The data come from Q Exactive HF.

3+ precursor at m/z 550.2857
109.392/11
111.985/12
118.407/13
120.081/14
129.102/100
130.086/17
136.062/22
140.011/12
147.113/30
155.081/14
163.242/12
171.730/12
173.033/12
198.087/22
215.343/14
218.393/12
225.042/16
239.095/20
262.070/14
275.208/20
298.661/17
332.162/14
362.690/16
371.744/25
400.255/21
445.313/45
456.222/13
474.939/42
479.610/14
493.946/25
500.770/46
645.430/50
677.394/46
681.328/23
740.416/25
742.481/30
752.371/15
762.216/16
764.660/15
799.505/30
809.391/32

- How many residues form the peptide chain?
  16 residues long.

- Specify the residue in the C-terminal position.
  Lysine, symbol K.

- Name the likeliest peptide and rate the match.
  AGS[Phospho]PSRDVGPSLGLKK - 99%

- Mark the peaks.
  y1 = 147.113, y2 = 275.208, y4 = 445.313, y6 = 645.430, y7 = 742.481, y7 2+ = 371.744, y8 = 799.505, y8 2+ = 400.255, y13 2+ = 677.394, y1-H2O = 129.102, y1-NH3 = 130.086, y15-H3PO4 2+ = 740.416, b3-H3PO4 = 198.087, b8-H3PO4 = 752.371, b9-H3PO4 = 809.391, int GP = 155.081, int PSRD = 456.222

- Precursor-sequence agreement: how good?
  Computed m/z 550.2855, giving +0.4 ppm error.

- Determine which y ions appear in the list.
  y1, y2, y4, y6, y7, y8 and y13.

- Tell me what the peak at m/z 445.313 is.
  m/z 445.313: y4, the last 4 residues (GLKK), charge 1+.

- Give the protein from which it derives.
  Partitioning defective 3 homolog (PARD3, Q8TEW0), residues 871 to 886.